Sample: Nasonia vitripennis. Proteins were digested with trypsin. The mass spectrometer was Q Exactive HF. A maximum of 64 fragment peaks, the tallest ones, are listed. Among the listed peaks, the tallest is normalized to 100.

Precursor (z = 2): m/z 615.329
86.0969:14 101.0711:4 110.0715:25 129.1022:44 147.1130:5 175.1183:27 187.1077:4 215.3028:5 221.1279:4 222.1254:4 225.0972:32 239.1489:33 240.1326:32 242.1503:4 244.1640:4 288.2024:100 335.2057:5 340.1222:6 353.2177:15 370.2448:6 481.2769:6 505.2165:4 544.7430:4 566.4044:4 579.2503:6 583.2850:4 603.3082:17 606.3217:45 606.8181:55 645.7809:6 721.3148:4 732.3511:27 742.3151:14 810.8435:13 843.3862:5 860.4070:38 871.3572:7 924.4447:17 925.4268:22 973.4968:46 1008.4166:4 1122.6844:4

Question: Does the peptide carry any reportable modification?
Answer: No.

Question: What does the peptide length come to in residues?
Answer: It has 10 residues.

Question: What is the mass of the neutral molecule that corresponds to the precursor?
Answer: That works out to 1228.643 Da: (m/z − 1.00728) × 2.

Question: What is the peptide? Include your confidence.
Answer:
1. QKLQEEADLR: 99%

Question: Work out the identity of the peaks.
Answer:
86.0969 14 Imm-L/I
101.0711 4 a1
110.0715 25 none
129.1022 44 none
147.1130 5 none
175.1183 27 y1
187.1077 4 none
215.3028 5 none
221.1279 4 none
222.1254 4 none
225.0972 32 none
239.1489 33 b2-H2O
240.1326 32 b2-NH3
242.1503 4 internal LQ
244.1640 4 none
288.2024 100 y2
335.2057 5 none
340.1222 6 none
353.2177 15 b3-NH3
370.2448 6 b3
481.2769 6 b4-NH3
505.2165 4 none
544.7430 4 none
566.4044 4 none
579.2503 6 none
583.2850 4 none
603.3082 17 y5
606.3217 45 prec-H2O^2
606.8181 55 prec-NH3^2
645.7809 6 none
721.3148 4 none
732.3511 27 y6
742.3151 14 none
810.8435 13 none
843.3862 5 y7-NH3
860.4070 38 y7
871.3572 7 none
924.4447 17 b8-H2O
925.4268 22 b8-NH3
973.4968 46 y8
1008.4166 4 none
1122.6844 4 none
Probable co-eluting peptide: SHDVDGPQHEYMTGDR, 3+, precursor 615.26. Ions: b2 = 225.0972; b3 = 340.1222; y5 = 579.2503; y6 = 742.3151; y7 = 871.3572; y8 = 1008.4166